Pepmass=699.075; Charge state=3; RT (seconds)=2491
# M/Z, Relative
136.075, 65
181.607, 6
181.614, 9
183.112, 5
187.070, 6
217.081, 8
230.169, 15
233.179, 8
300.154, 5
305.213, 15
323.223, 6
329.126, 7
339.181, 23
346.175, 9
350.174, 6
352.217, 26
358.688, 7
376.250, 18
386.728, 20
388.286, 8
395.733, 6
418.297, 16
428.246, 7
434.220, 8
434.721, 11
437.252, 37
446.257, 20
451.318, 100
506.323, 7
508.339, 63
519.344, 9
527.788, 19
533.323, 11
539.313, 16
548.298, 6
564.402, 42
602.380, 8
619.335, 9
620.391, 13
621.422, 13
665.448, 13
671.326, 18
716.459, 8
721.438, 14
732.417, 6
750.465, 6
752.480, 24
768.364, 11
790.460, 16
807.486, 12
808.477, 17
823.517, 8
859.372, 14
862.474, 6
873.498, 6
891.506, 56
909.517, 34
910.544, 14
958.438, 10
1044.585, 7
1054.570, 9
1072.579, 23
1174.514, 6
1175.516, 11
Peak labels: y1 +K[+304.2071] at 451.318; y2 +L at 564.402; y3 +T at 665.448; y4 +S at 752.480; y5 +A at 823.517; y6 +S at 910.544; b1 +[+304.2071]-I at 418.297; b2 +T at 519.344; b3 +T at 620.391; b4 +T at 721.438; b5 +S at 808.477; b6 +T at 909.517; b7 +Y at 1072.579; b3-H2O at 602.380; b5-H2O at 790.460; b6-H2O at 891.506; b7-H2O at 1054.570; a7 at 1044.585; immonium Y at 136.075; whole tag at 305.213
Proposed peptide: [+304.2071]-ITTTSTYISASTLK[+304.2071]
How sure: 0.99
PTMs: a TMTpro tag on the N-terminus and a TMTpro tag on K14 | Monoisotopic mass: 2094.2069 Da | Bond coverage: 13 of 13 | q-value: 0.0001 | Species: Homo sapiens | Precursor neutral mass: 2094.203 Da | Order taken from the database: none

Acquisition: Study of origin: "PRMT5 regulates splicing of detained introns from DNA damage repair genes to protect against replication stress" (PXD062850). The sample under study is from Homo sapiens. The sample: material: Merkel cell carcinoma cells. The protease used was trypsin. Instrument used: Orbitrap Eclipse. Fragmentation used: HCD.